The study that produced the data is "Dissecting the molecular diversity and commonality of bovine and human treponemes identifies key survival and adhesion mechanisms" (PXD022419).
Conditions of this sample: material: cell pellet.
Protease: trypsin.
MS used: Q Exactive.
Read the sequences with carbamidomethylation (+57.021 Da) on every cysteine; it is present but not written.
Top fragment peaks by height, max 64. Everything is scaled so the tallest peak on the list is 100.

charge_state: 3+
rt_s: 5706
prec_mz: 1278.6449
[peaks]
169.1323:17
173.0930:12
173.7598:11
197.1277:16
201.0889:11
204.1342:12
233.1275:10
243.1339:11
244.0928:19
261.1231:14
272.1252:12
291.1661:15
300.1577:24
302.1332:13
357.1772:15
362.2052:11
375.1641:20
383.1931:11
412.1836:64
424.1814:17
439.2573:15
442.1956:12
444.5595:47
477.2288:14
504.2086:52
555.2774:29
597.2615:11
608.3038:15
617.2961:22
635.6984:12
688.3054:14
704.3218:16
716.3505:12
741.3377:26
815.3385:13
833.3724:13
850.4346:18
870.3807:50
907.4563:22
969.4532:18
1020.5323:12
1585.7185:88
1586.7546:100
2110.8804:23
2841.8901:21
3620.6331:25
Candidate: TAEASIMEPAGGEPVIEGLLLAVPYNELVEYTDASGK
Probability: 90%
Mods: none; Molecular formula: C170H269N39O59S; Precursor error: +4.2 ppm; Protein: Inner membrane protein CreD (HMPREF9195_00891, A0AA87NRF6)
Marked peaks:
1585.7185 → y14
412.1836 → int. PAGGE
504.2086 → int. PYNE
870.3807 → y8
555.2774 → b6-H2O
741.3377 → y7
617.2961 → int. PYNEL
375.1641 → int. PYN
244.0928 → int. GGE
969.4532 → y9
704.3218 → b7
357.1772 → int. NEL
439.2573 → int. EPVI
291.1661 → y3
477.2288 → y5
302.1332 → b3
833.3724 → b8
272.1252 → int. AEA
442.1956 → b5-H2O
173.0930 → b2
204.1342 → y2
362.2052 → y4
383.1931 → int. GEPV